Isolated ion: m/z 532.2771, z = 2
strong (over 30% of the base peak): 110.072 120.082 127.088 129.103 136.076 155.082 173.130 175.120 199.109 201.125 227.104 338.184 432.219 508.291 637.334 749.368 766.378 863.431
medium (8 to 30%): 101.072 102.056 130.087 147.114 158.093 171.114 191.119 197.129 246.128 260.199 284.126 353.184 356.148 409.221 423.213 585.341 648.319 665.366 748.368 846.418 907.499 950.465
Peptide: LSPEEVFSR, 99%
Modified residues: none; Monoisotopic mass: 1062.5346 Da; Intensity explained: 63%; Bond coverage: 7 of 8; Organism: Candida albicans; Measured neutral mass: 1062.540 Da
Annotated peaks: 175.12 y1 | 409.22 y3 | 508.29 y4 | 637.33 y5 | 766.38 y6 | 863.43 y7 | 432.22 y7(2+) | 950.47 y8 | 201.13 b2 | 158.09 y1-17 | 748.37 y6-18 | 423.21 y7-18(2+) | 173.13 a2 | 199.11 int. PE-28 | 227.10 int. PE | 356.15 int. PEE | 102.06 imm. E | 120.08 imm. F

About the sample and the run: Origin (species): Candida albicans. The proteins underwent trypsin digestion. Note that the data were acquired on LTQ Orbitrap Elite with HCD fragmentation.